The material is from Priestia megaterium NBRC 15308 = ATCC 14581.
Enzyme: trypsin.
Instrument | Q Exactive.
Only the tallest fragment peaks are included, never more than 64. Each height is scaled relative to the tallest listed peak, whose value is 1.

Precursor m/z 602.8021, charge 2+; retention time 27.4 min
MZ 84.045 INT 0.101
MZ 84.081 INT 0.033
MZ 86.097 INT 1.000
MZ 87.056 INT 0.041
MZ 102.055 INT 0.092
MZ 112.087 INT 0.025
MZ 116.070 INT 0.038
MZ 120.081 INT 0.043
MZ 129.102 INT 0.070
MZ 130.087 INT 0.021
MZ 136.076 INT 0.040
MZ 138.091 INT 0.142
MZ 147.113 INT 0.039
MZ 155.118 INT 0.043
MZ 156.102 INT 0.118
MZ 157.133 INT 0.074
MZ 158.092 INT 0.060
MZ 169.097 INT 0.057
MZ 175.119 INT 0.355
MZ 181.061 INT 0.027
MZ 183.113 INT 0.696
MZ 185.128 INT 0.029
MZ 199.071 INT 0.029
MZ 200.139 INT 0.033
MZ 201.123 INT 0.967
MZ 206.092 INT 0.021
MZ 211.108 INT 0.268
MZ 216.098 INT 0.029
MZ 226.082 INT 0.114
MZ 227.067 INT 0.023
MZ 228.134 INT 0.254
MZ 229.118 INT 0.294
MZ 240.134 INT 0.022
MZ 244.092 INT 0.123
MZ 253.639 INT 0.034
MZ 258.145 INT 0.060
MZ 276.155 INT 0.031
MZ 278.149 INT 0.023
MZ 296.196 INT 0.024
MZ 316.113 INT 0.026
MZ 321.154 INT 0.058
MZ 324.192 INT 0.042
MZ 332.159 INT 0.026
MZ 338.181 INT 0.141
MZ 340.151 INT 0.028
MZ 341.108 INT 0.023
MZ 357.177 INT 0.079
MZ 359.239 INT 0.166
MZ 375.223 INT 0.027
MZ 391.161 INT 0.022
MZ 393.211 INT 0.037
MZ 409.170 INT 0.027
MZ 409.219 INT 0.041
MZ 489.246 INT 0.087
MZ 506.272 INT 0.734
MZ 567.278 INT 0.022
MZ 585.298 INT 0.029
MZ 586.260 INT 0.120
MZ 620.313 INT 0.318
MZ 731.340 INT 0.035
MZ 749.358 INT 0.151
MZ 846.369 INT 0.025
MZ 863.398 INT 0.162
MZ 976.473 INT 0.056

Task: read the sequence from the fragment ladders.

Taking the precursor at m/z 602.8021 with its charge of 2+, we get a neutral mass of 1203.590 Da.

y series (read from the C-terminus; start 19.018, water plus a proton):
y1 175.119: +156.101 = R
y2 338.181: +163.062 = Y
y3 409.219: +71.038 = A
y4 506.272: +97.053 = P
y5 620.313: +114.041 = N
y6 749.358: +129.045 = E
y7 863.398: +114.040 = N
y8 976.473: +113.075 = L/I
What is left from the last y ion to MH+: 228.12 = maybe D + L/I, or E + V; order not shown

Combined: [gap 228.12]LNENPAYR. These steps give only the mass of each gap. Each L may be isoleucine.

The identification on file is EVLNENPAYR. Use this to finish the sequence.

228.12 Da is EV, whose residues add up to 228.111.
Peptide mass: 1203.588 Da (calculated).

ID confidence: secure
Peak identities:
84.05,Imm-E-H2O
86.10,Imm-L/I
87.06,Imm-N
102.06,a1
112.09,Imm-R-NH3
136.08,Imm-Y
158.09,y1-NH3
169.10,int. PA
175.12,y1
200.14,int. LN-CO
201.12,a2
211.11,b2-H2O
216.10,int. NE-CO
226.08,int. NE-H2O
228.13,int. LN
229.12,b2
244.09,int. NE
321.15,y2-NH3
324.19,b3-H2O
332.16,int. PAY
338.18,y2
357.18,int. LNE
409.22,y3
489.25,y4-NH3
506.27,y4
567.28,b5-H2O
620.31,y5
731.34,y6-H2O
749.36,y6
846.37,y7-NH3
863.40,y7
976.47,y8